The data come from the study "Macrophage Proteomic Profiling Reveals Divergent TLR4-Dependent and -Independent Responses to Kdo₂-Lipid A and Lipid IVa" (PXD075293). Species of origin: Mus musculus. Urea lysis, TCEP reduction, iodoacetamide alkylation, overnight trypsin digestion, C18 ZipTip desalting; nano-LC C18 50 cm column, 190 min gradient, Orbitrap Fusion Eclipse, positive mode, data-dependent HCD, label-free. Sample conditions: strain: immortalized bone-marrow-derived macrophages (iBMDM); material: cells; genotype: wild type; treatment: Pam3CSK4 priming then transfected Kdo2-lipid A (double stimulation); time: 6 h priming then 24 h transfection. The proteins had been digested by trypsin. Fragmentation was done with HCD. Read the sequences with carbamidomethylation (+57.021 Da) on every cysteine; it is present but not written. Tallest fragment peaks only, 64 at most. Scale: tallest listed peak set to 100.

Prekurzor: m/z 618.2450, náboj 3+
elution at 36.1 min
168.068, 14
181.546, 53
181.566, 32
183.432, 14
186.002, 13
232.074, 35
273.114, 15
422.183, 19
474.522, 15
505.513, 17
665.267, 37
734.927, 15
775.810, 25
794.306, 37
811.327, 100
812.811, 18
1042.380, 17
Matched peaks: 422.183 (y3) | 665.267 (y6) | 794.306 (y7) | 775.810 (y14²⁺) | 811.327 (y15²⁺) | 232.074 (b2)
Best candidate: ACACAHGM(ox)LAEDGASCR [high, 90%]
Mods: oxidation on M8
Formula: C69H113N25O27S4
Calculated monoisotopic mass: 1851.7121 Da
Error: +0.6 ppm
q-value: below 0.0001
Residues whose order the peaks leave open: A1-C2, C4-A10, D12-A14, S15-R17